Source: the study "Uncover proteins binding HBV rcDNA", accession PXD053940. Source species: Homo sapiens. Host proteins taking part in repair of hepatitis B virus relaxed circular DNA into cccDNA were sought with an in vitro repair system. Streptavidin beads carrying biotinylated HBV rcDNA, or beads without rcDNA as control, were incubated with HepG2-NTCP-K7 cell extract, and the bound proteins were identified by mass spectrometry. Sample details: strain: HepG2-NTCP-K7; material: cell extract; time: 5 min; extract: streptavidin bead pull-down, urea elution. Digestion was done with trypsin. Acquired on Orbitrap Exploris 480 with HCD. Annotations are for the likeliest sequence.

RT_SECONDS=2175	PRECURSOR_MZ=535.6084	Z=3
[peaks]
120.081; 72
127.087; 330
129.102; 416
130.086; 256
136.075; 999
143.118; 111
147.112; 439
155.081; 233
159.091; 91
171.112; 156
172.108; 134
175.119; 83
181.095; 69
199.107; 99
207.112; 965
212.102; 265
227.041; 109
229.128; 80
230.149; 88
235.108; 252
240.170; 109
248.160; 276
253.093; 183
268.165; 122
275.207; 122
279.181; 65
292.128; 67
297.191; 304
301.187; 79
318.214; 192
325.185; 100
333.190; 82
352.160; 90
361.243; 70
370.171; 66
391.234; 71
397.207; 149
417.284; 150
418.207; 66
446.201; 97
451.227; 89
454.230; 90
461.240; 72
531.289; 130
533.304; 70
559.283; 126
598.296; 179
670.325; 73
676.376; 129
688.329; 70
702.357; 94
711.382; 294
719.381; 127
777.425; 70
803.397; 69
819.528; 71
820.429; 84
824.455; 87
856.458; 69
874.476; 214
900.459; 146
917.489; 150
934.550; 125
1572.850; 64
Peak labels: 147.112: y(1) +K | 318.214: y(2) +K(carb) | 417.284: y(3) +V | 719.381: y(6) +GNM | 820.429: y(7) +T | 917.489: y(8) +P | 235.108: b(2) +AY | 292.128: b(3) +G | 446.201: b(5) +PG | 559.283: b(6) +I | 688.329: b(7) +E | 129.102: y(1)-18 | 130.086: y(1)-17 | 301.187: y(2)-17 | 531.289: y(4)-17 | 702.357: y(6)-17 | 803.397: y(7)-17 | 900.459: y(8)-17 | 670.325: b(7)-18 | 207.112: a(2) | 418.207: a(5) | 127.087: int(GP-28) | 143.118: int(GI-28) | 155.081: int(GP) | 171.112: int(GI) | 181.095: int(PT-18) | 199.107: int(PT) | 212.102: int(GPG) | 268.165: int(PGI) | 325.185: int(GPGI) | 370.171: int(PTGN) | 397.207: int(PGIE) | 136.075: immonium Y
Suggested sequence: AYGPGIEPTGNMVK(carb)K
Confidence: good
Modified residues: carbamylation on K14; Molecular formula: C70H113N19O22S; Theoretical neutral mass: 1603.8028 Da; Precursor mass error: +0.3 ppm; Bonds covered: 10 of 14; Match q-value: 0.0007; Protein: Filamin-A (FLNA, P21333); Protein's organism: Homo sapiens; Order not shown by the fragments: A1-Y2, P4-G5, G10-M12